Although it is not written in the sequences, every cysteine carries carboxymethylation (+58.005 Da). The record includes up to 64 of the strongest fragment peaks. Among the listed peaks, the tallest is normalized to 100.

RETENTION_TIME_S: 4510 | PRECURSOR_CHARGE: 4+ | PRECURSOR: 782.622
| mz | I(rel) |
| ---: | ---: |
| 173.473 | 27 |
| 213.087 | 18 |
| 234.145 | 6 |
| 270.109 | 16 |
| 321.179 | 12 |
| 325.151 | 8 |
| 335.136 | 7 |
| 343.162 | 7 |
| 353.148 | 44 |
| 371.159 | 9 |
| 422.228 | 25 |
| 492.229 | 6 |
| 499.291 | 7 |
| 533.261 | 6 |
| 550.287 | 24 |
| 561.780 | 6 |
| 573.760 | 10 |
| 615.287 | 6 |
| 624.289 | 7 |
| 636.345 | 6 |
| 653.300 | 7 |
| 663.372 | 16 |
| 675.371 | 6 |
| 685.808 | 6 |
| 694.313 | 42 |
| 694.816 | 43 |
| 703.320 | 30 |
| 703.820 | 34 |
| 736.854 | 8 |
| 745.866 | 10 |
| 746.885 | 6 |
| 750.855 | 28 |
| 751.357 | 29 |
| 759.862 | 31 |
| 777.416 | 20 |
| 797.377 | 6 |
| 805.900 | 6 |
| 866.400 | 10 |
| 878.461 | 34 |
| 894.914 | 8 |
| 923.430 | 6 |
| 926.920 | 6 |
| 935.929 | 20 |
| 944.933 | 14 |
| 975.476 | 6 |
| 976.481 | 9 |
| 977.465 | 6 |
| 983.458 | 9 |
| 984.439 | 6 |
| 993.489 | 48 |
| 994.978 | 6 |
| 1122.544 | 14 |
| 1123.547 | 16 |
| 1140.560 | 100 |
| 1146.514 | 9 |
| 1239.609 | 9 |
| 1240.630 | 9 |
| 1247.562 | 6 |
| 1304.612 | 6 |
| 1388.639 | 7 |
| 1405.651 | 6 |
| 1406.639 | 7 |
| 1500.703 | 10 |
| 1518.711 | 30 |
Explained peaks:
m/z 234.145: y2+
m/z 321.179: y3+
m/z 422.228: y4+
m/z 550.287: y5+
m/z 663.372: y6+
m/z 777.416: y7+
m/z 878.461: y8+
m/z 993.489: y9+
m/z 1140.560: y10+
m/z 499.291: b5+
m/z 636.345: b6+
m/z 797.377: b7+
m/z 983.458: b8+
m/z 492.229: b8++
m/z 1146.514: b9+
m/z 573.760: b9++
m/z 1247.562: b10+
m/z 624.289: b10++
m/z 703.320: b12++
m/z 1518.711: b13+
m/z 759.862: b13++
m/z 944.933: b17++
m/z 533.261: y5-NH3+
m/z 975.476: y9-H2O+
m/z 1122.544: y10-H2O+
m/z 1123.547: y10-NH3+
m/z 561.780: y10-H2O++
m/z 1405.651: y25-NH3++
m/z 615.287: b10-H2O++
m/z 694.313: b12-H2O++
m/z 694.816: b12-NH3++
m/z 1500.703: b13-H2O+
m/z 750.855: b13-H2O++
m/z 751.357: b13-NH3++
m/z 935.929: b17-H2O++
m/z 213.087: internal PD
m/z 270.109: internal PDG
m/z 371.159: internal PDGT
m/z 703.820: b12++ M+1
Likeliest peptide: KGDVVHCWYTGTLPDGTVFDTNIQTSSK, 0.99
Theoretical neutral mass: 3126.4604 Da; Share of listed intensity explained: 76%; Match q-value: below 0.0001; Source protein: Peptidyl-prolyl cis-trans isomerase FKBP3 (Fkbp3, Q62446); Position in protein: 127-154; Residues the ladder does not order: K1-V5, G11-T12, P14-T17, S27-K28

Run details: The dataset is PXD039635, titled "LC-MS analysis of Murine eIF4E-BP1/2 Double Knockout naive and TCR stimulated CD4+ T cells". The sample was sourced from Mus musculus. Digest: trypsin. For these measurements the instrument was Orbitrap Fusion.